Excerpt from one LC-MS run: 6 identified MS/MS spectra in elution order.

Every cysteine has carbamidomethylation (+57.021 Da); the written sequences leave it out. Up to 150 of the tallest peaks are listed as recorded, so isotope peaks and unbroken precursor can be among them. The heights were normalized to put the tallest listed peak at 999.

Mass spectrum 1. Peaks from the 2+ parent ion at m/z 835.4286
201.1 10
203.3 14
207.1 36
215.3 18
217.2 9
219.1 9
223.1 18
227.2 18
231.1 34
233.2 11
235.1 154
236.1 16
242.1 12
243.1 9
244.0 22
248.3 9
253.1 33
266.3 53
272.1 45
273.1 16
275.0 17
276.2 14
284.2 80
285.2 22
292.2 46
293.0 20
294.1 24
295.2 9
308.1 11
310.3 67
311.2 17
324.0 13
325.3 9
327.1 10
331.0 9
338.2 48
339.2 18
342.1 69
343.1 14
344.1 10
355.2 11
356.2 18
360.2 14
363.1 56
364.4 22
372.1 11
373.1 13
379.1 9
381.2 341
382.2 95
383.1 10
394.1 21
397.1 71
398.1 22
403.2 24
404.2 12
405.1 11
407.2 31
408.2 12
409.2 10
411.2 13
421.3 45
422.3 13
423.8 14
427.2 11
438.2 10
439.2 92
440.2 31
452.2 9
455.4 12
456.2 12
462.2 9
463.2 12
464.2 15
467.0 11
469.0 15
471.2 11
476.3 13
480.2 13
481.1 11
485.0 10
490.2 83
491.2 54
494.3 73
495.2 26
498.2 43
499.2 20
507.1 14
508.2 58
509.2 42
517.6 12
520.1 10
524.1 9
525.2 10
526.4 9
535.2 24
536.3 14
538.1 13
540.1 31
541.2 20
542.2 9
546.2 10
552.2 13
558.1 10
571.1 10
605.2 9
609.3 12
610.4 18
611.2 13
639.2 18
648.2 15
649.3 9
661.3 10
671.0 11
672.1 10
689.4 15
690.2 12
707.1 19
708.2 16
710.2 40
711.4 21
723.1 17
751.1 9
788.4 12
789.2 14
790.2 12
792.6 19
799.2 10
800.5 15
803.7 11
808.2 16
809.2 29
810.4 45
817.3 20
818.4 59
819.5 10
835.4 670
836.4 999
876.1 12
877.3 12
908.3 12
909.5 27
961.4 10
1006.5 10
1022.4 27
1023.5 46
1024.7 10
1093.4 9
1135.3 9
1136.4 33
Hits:
1. YQDQLNVVAVHMPR (prob. 0.90)
Theoretical neutral mass: 1668.8406 Da
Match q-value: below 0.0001
Protein match: Thiol-disulfide oxidoreductase YkuV (ykuV, O31699)
Residues whose order the peaks leave open: Y1-Q2, L5-V7, A9-V10, P13-R14
Ion assignments:
292.2	b2
272.1	y2
710.2	y6
407.2	b3
540.1	y4
809.2	y7
403.2	y3
535.2	b4
711.4	y6 isotope
275.0	b2-NH3
408.2	b3 isotope

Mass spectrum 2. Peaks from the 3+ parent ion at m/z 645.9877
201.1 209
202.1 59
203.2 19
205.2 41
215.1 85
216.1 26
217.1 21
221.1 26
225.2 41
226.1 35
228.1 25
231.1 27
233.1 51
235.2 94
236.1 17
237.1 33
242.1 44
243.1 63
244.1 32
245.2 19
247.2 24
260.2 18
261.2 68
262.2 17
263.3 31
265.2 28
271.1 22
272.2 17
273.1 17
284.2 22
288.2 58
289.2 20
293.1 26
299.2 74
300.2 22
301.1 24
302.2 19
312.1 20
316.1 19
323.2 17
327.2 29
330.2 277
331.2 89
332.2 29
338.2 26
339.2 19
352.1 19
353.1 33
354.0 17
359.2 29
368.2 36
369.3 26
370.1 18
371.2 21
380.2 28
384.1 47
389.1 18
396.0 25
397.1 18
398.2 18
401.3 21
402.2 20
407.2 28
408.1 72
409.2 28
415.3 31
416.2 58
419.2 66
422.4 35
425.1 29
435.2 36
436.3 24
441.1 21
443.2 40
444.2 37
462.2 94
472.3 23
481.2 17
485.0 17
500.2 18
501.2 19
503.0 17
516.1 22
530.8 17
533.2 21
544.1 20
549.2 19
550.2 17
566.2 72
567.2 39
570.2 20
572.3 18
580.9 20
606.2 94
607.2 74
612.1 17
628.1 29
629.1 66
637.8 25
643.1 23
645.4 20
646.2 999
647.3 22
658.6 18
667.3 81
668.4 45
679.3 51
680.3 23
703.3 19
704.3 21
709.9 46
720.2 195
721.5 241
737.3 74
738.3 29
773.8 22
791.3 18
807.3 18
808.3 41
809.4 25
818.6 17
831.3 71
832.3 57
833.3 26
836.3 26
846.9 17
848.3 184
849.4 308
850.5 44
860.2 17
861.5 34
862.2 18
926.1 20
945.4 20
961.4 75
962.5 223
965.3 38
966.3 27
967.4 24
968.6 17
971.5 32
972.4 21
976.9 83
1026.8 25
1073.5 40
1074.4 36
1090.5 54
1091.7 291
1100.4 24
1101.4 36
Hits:
1. VHTVENGVEYELFSANK (prob. 0.99)
Theoretical neutral mass: 1934.9374 Da
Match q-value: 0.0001
Protein match: Putative teichuronic acid biosynthesis glycosyltransferase TuaH (tuaH, O32267)
Residues whose order the peaks leave open: V1-H2, V4-G7, L12-A15, N16-K17
Ion assignments:
720.2	b7-NH3
737.3	b7
261.2	y2
243.1	y2-H2O
679.3	y6
808.3	y7
965.3	b9
237.1	b2
971.5	y8
738.3	b7 isotope
966.3	b9 isotope
836.3	b8
338.2	b3
809.4	y7 isotope
1100.4	y9
972.4	y8 isotope

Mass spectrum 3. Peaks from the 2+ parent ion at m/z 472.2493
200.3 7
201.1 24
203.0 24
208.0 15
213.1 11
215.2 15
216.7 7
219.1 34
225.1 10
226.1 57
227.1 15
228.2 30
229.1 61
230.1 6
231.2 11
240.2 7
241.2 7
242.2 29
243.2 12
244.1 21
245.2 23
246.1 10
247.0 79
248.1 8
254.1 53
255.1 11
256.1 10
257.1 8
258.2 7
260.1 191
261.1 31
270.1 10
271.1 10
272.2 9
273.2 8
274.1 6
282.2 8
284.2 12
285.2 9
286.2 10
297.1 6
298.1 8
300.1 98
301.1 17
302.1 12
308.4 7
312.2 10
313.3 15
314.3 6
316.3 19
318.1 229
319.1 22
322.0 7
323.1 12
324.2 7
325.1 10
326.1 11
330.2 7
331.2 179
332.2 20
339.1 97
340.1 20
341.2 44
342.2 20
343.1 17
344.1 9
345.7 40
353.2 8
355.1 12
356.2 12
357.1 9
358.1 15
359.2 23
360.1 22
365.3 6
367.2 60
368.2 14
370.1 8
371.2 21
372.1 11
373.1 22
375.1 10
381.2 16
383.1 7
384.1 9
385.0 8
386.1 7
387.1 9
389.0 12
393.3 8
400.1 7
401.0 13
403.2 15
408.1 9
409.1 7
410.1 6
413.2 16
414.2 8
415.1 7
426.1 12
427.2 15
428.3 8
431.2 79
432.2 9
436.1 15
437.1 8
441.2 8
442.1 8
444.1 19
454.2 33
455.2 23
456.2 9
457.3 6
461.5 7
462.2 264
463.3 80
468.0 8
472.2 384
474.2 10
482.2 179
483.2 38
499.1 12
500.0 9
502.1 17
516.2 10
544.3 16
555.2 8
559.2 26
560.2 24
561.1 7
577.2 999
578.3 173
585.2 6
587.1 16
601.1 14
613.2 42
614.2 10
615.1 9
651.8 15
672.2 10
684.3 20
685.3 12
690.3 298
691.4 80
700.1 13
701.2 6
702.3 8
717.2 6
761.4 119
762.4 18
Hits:
1. (pyro)-QAALDMALK (prob. 0.99)
Theoretical neutral mass: 942.4845 Da
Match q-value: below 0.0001
Protein match: Protein RecA (recA, P16971)
Residues whose order the peaks leave open: Q1-A2, L8-K9
Ion assignments:
577.2	y5
690.3	y6
462.2	y4
260.1	y2
331.2	y3
482.2	b5
578.3	y5 isotope
761.4	y7
339.1	a4
691.4	y6 isotope
367.2	b4
226.1	a3
254.1	b3
613.2	b6
483.2	b5 isotope
242.2	y2-H2O
559.2	y5-H2O
762.4	y7 isotope
368.2	b4 isotope
614.2	b6 isotope

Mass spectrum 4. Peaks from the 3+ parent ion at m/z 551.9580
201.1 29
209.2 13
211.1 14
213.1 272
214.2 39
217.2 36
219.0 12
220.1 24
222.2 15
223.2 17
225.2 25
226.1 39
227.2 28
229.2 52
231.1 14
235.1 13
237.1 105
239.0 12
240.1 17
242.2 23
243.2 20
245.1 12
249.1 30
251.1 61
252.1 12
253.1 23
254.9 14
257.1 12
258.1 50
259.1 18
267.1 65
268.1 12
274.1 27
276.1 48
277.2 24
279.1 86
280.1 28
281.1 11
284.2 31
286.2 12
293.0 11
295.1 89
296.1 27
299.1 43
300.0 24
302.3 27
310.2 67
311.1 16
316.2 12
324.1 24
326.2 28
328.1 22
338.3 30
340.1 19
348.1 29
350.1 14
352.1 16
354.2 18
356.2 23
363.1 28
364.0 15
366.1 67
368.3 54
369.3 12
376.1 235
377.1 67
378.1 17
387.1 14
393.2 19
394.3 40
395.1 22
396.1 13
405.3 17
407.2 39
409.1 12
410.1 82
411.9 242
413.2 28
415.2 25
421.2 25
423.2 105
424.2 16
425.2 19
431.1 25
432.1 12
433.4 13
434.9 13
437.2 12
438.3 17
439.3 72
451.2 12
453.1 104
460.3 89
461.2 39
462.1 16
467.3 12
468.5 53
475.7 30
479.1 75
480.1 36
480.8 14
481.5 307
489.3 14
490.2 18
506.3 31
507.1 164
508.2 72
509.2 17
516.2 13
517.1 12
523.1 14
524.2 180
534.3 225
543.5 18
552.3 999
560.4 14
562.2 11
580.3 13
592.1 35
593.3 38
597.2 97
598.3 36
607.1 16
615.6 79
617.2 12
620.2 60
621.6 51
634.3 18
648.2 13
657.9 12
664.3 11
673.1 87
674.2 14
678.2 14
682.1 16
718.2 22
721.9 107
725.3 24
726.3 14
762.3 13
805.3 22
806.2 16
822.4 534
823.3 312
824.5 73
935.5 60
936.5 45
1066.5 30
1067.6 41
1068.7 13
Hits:
1. VLPDYMIPQHWVR (prob. 0.99)
Theoretical neutral mass: 1652.8497 Da
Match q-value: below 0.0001
Protein match: Plipastatin synthase subunit E (ppsE, O31827)
Residues whose order the peaks leave open: V1-L2, V12-R13
Ion assignments:
822.4	y6
823.3	y6 isotope
481.5	y11(3+)
213.1	b2
411.9	y6(2+)
534.3	y8(2+)
597.2	y4
460.3	y3
673.1	y10(2+)
615.6	y9(2+)
310.2	b3
935.5	y7
468.5	y7(2+)
936.5	y7 isotope
299.1	y4(2+)
598.3	y4 isotope
1066.5	y8
274.1	y2
725.3	y5
425.2	b4
726.3	y5 isotope

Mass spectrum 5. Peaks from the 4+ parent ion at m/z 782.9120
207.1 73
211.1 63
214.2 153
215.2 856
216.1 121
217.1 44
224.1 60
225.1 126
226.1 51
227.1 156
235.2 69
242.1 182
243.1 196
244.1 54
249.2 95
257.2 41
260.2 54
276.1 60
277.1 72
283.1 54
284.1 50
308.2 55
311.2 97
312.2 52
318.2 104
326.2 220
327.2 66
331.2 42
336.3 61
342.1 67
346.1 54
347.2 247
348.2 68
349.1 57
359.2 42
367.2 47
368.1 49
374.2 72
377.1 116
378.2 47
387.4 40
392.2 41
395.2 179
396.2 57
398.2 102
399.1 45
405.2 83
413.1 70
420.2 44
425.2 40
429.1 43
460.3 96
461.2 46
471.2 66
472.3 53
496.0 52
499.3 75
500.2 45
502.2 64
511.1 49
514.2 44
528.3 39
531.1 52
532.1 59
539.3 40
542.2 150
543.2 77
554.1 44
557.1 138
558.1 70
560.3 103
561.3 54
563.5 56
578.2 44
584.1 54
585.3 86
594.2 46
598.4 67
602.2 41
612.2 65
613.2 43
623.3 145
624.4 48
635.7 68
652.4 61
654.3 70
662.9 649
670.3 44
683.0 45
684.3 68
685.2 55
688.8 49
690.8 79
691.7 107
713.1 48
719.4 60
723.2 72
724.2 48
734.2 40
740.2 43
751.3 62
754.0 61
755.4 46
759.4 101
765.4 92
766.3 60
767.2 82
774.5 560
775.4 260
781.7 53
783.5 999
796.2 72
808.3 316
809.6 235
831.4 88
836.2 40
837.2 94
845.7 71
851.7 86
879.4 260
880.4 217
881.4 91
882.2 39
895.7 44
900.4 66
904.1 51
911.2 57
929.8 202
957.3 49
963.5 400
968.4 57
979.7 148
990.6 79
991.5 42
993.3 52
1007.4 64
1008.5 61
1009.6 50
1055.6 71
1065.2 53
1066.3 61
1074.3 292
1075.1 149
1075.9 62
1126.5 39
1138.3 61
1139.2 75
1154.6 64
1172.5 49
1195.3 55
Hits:
1. EITSFYLKPEDSKPLPEFQAGQYISIK (prob. 0.99)
Theoretical neutral mass: 3127.6118 Da
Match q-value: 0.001
Protein match: Flavohemoprotein (hmp, P49852)
Residues whose order the peaks leave open: E1-I2, T3-K8, P9-K13, P14-L15, P16-E17, I26-K27
Ion assignments:
215.2	a2
774.5	b20(3+)
808.3	y7
1074.3	y19(2+)
879.4	y8
347.2	y3
809.6	b14-H2O(2+)
326.2	b3-H2O
243.1	b2
242.1	y2-H2O
623.3	y5
225.1	b2-H2O
560.3	b5-H2O
460.3	y4
690.8	y12(2+)
796.2	y14(2+)
413.1	b4-H2O
1154.6	y10
1007.4	y9
751.3	y6
260.2	y2
624.4	y5 isotope

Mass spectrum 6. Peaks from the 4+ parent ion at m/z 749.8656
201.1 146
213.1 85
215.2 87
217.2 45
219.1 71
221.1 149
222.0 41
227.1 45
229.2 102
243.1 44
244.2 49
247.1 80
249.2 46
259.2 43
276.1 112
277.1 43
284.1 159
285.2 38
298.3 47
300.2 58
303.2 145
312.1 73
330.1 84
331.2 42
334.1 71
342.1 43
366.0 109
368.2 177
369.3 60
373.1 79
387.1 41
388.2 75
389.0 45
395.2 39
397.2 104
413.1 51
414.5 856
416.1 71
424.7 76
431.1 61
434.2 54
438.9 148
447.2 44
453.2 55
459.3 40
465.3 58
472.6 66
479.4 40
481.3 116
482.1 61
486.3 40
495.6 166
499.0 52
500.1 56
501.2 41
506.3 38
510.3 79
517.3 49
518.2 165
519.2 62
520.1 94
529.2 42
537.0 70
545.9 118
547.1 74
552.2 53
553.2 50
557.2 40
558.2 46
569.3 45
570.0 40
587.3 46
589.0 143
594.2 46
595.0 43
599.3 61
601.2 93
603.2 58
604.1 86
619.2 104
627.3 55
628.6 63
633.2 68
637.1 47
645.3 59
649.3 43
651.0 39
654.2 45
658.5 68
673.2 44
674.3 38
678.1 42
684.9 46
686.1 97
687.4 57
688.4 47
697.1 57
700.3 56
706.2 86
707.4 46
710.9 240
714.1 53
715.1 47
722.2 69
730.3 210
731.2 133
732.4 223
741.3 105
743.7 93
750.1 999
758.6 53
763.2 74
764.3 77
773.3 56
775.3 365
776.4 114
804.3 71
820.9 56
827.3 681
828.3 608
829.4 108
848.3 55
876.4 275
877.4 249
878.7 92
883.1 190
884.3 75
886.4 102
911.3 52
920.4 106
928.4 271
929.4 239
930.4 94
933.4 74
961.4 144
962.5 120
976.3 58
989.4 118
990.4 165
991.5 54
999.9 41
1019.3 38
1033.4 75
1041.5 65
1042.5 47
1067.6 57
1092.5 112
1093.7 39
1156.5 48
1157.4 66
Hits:
1. AFQSIKEELGEPDAILYMWPMEDKR (prob. 0.90)
Theoretical neutral mass: 2995.4460 Da
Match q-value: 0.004
Protein match: Polyketide synthase PksM (pksM, P40872)
Residues whose order the peaks leave open: A1-F2, Q3-S4, I5-E7, L9-E11, P12-Y17, P20-D23, K24-R25
Ion assignments:
775.3	y6
883.1	y14(2+)
201.1	b2-H2O
303.2	y2
961.4	y7
481.3	y7(2+)
776.4	y6 isotope
1092.5	y8
330.1	b3-NH3
933.4	b8
804.3	b7
416.1	b4-H2O
219.1	b2
434.2	b4
1093.7	y8 isotope

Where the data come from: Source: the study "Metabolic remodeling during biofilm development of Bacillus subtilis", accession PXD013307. The origin of the sample is Bacillus subtilis subsp. subtilis NCIB 3610 = ATCC 6051 = DSM 10. The proteins underwent trypsin digestion. Acquired with HCD fragmentation. Fragment masses are of low resolution, good to about 0.5 m/z.